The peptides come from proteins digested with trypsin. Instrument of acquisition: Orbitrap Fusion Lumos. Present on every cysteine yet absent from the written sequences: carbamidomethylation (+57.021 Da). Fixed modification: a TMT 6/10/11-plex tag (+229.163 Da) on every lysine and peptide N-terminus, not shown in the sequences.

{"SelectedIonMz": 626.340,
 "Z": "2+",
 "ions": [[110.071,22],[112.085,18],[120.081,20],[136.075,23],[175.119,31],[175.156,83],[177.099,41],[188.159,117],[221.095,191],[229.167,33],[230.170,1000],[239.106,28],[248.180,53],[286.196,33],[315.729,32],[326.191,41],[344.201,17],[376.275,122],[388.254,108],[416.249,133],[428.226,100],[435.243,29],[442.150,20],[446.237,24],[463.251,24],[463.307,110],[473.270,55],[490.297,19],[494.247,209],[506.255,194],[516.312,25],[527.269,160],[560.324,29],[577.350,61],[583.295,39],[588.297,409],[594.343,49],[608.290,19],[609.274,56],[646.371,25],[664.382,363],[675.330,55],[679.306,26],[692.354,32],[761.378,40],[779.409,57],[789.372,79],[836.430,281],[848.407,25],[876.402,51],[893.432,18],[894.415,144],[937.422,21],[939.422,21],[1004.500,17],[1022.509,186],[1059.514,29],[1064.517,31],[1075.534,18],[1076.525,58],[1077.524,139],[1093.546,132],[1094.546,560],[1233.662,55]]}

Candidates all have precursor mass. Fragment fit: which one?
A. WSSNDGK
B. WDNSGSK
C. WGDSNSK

The answer is C. The matched b and y ions number 4 for A, 6 for B and 12 for C.

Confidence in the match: confident, 99%
Marked peaks:
230.170	tag ion
376.275	y(1)
388.254	a(1)
416.249	b(1)
463.307	y(2)
473.270	b(2)
560.324	y(3)-NH3
577.350	y(3)
588.297	b(3)
646.371	y(4)-H2O
664.382	y(4)
675.330	b(4)
761.378	a(5)
779.409	y(5)
789.372	b(5)
836.430	y(6)
848.407	a(6)
876.402	b(6)